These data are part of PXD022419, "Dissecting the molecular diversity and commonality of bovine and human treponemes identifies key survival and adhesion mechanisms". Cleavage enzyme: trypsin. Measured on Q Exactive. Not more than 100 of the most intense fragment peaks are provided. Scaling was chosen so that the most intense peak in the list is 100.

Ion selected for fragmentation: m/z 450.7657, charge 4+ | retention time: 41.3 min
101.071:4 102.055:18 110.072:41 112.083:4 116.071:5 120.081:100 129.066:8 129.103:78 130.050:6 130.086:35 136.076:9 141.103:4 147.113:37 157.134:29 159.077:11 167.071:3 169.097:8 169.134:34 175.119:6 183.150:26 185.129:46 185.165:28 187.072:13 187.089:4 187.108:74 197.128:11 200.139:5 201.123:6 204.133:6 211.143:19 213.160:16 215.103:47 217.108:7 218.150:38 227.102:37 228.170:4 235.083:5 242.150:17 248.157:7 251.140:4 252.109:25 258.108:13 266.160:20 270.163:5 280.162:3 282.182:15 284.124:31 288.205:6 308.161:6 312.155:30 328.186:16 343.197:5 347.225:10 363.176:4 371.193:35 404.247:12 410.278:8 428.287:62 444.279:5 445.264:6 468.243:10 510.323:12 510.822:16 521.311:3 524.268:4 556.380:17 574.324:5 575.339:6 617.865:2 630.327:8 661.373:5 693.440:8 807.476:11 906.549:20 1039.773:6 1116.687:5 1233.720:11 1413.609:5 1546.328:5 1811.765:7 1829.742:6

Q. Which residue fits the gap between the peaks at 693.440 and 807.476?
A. The residue matching the gap of 114.036 is asparagine (N), residue mass 114.043.

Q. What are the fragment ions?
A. 102.055 (imm(E)), 110.072 (imm(H)), 129.103 (y1-H2O), 130.086 (y1-NH3), 147.113 (y1), 157.134 (a2), 185.129 (b2), 200.139 (y2-H2O), 201.123 (y2-NH3), 218.150 (y2), 242.150 (b3), 258.108 (internal-AGE), 282.182 (internal-PIA), 284.124 (internal-GEP), 312.155 (internal-PVD), 328.186 (internal-DVL), 343.197 (a4), 347.225 (y6²⁺), 371.193 (b4), 404.247 (y7²⁺), 410.278 (y4-H2O), 428.287 (y4), 445.264 (y8-NH3²⁺), 468.243 (b5), 510.323 (y9²⁺), 556.380 (y5), 693.440 (y6), 807.476 (y7), 906.549 (y8), 1233.720 (y11)

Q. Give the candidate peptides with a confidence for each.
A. {"LAGEPVDVLVNHKPIAK": 0.99}